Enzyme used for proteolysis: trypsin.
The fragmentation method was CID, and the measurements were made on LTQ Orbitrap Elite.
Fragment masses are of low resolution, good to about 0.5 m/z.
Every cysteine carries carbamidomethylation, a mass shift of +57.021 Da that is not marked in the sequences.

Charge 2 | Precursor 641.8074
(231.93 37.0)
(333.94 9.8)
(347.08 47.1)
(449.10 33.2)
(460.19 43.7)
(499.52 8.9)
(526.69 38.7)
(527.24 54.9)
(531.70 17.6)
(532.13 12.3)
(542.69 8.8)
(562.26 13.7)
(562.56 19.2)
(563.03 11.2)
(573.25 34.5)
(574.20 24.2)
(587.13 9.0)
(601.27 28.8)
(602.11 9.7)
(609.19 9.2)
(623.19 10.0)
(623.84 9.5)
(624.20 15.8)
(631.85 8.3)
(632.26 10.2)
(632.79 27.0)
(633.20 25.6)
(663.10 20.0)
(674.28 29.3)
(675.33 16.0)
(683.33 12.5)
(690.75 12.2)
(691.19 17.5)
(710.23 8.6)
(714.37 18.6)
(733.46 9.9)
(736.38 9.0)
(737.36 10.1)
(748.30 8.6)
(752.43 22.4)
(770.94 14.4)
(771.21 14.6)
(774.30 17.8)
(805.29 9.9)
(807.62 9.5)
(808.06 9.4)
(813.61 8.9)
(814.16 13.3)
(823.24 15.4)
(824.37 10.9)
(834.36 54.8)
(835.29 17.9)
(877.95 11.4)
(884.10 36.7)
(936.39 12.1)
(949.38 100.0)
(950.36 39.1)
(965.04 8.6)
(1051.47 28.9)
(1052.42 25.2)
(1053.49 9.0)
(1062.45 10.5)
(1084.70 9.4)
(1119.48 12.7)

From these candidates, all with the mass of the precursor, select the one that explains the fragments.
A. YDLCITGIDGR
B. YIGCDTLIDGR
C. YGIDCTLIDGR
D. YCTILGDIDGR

Selected: C, YGIDCTLIDGR. Matches among the b and y ions: 7 for A, 13 for B, 17 for C and 8 for D.

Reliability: 0.99
Fragment ions:
- y2, 231.93
- y3, 347.08
- b4, 449.10
- y4, 460.19
- y9^2+, 531.70
- y5, 573.25
- b5, 609.19
- parent-18^2+, 632.79
- y6, 674.28
- y6 M+1, 675.33
- b6, 710.23
- b7-18, 805.29
- b7, 823.24
- y7, 834.36
- y7 M+1, 835.29
- b8, 936.39
- y8, 949.38
- y8 M+1, 950.36
- b9, 1051.47
- y9, 1062.45
- y10, 1119.48